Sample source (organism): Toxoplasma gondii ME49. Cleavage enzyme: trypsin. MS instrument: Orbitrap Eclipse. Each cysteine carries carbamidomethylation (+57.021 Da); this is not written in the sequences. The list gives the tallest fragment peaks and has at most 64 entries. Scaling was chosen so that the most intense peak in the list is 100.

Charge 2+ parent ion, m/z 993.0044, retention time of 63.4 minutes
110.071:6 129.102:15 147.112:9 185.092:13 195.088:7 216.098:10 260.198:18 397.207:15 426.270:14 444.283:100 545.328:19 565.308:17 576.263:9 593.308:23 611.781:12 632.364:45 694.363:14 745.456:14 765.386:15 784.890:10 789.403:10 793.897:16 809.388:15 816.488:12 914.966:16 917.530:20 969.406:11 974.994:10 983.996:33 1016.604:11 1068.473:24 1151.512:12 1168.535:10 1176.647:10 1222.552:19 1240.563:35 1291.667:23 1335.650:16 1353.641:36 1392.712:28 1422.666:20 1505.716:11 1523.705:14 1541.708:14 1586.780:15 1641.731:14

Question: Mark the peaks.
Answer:
  147.112 y_1
  260.198 y_2
  444.283 y_4
  545.328 y_5
  632.364 y_6
  745.456 y_7
  816.488 y_8
  917.530 y_9
  1016.604 y_10
  1176.647 y_11
  1291.667 y_12
  1392.712 y_13
  765.386 y_14 2+
  1586.780 y_15
  793.897 y_15 2+
  914.966 y_17 2+
  593.308 b_6
  694.363 b_7
  809.388 b_8
  969.406 b_9
  1068.473 b_10
  1240.563 b_12
  1353.641 b_13
  1541.708 b_15
  426.270 y_4-H2O
  784.890 y_15-H2O 2+
  1151.512 b_11-H2O
  576.263 b_11-H2O 2+
  1222.552 b_12-H2O
  611.781 b_12-H2O 2+
  1335.650 b_13-H2O
  1422.666 b_14-H2O
  1523.705 b_15-H2O
  129.102 a_2
  565.308 a_6
  983.996 parent-H2O 2+
  185.092 internal PS
  195.088 internal GH
  110.071 H immonium

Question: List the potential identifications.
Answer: GVLEGHTDCVTAISTPSLK
Estimated confidence: 99%

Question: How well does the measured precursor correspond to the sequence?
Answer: The deviation from the calculated m/z of 993.0040 is +0.4 ppm.